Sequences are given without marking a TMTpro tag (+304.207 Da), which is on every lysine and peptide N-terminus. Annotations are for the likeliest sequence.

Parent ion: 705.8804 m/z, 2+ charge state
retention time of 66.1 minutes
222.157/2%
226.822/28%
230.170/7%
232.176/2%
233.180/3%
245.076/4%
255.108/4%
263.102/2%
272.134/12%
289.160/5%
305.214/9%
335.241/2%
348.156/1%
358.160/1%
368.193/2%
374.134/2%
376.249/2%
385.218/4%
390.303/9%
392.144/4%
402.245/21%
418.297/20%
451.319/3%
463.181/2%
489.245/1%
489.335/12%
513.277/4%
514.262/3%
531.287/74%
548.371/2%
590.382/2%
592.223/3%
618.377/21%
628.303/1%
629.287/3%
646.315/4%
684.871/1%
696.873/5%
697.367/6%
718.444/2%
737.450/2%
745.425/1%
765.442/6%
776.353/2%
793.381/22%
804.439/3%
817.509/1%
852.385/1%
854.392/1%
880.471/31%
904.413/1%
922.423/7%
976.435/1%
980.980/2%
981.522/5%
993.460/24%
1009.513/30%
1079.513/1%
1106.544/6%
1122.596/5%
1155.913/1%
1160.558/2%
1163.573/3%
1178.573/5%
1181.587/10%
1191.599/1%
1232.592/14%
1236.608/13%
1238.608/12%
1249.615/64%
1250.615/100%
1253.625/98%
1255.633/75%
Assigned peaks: 289.160 y2 +NR; 402.245 y3 +I; 531.287 y4 +E; 646.315 y5 +D; 793.381 y6 +F; 922.423 y7 +E; 993.460 y8 +A; 418.297 b1 +L; 489.335 b2 +A; 618.377 b3 +E; 765.442 b4 +F; 880.471 b5 +D; 1009.513 b6 +E; 1122.596 b7 +I; 272.134 y2-NH3; 385.218 y3-NH3; 513.277 y4-H2O; 514.262 y4-NH3; 628.303 y5-H2O; 629.287 y5-NH3; 776.353 y6-NH3; 904.413 y7-H2O; 976.435 y8-NH3; 390.303 a1; 590.382 a3; 737.450 a4; 981.522 a6; 696.873 parent-H2O^2; 697.367 parent-NH3^2; 348.156 int. AEF; 358.160 int. DEI; 374.134 int. EFD-H2O; 392.144 int. EFD; 463.181 int. AEFD; 305.214 tag ion
Likeliest peptide: LAEFDEINR - 99%
Molecular formula: C56[13C]7H100N14[15N]2O20 | Theoretical neutral mass: 1409.7475 Da | Mass error: -0.9 ppm | Explained intensity: 43% | Cleavages seen: 7 of 8 | Source protein: Octaprenyl diphosphate synthase (ispB, Q6MQB9) | Stretches of unproven order: N8-R9

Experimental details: The origin of the sample is Bdellovibrio bacteriovorus HD100. Conditions of this sample: strain: HD100 and K-12 MG1655; material: cell pellet; genotype: wild type; medium: Ca/HEPES buffer. The digesting enzyme was trypsin. MS/MS acquired on Orbitrap Fusion Lumos.